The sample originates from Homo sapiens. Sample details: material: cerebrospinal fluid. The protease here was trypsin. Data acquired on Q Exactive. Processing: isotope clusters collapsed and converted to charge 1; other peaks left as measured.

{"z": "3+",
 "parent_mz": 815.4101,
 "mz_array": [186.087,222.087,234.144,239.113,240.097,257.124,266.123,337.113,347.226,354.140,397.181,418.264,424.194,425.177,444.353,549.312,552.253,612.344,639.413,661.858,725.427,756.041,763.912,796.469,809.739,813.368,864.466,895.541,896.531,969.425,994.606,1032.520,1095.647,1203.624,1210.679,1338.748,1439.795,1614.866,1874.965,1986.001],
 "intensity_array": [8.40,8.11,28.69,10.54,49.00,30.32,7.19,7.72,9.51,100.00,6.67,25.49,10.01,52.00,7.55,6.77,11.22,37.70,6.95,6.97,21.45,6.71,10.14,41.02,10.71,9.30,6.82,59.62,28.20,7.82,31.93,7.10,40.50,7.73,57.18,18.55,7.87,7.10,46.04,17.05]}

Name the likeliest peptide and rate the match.
QQNAQGGFSSTQDTVVALH(cam)ALSK
Confidence: fairly high, 90%

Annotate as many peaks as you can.
m/z 234.144: y2
m/z 347.226: y3
m/z 418.264: y4
m/z 612.344: y5
m/z 725.427: y6
m/z 796.469: y7
m/z 895.541: y8
m/z 994.606: y9
m/z 1095.647: y10
m/z 1210.679: y11
m/z 1338.748: y12
m/z 1439.795: y13
m/z 763.912: y14++
m/z 1874.965: y18
m/z 257.124: b2
m/z 1986.001: y19-NH3
m/z 239.113: b2-H2O
m/z 240.097: b2-NH3
m/z 354.140: b3-NH3
m/z 424.194: b4-H2O
m/z 425.177: b4-NH3
m/z 552.253: b5-H2O
m/z 813.368: b8-H2O
m/z 809.739: p-NH3+++
m/z 186.087: int NA
m/z 266.123: int H(cam)A

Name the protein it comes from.
Alpha-2-macroglobulin (A2M, P01023), residues 1241 to 1263.

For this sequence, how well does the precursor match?
Calculated m/z 815.4103 implies an error of -0.3 ppm.

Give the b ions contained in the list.
b2.